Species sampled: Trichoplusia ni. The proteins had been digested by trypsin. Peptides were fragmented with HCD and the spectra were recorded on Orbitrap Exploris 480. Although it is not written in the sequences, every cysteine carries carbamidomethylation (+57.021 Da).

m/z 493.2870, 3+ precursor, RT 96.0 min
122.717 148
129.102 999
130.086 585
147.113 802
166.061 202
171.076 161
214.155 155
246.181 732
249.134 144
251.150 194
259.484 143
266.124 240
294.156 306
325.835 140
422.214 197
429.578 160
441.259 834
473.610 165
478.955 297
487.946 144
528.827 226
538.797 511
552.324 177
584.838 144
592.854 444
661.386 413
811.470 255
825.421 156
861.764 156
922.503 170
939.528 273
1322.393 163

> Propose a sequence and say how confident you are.
(+43.01)-IHQLLARVEEVK
Estimated confidence: 85%

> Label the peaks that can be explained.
{"129.102": "a1", "130.086": "y1-NH3", "147.113": "y1", "246.181": "y2", "266.124": "internal HQ", "294.156": "b2", "422.214": "b3", "441.259": "y11(3+)", "528.827": "y9(2+)", "552.324": "b9(2+)", "592.854": "y10(2+)", "661.386": "y11(2+)"}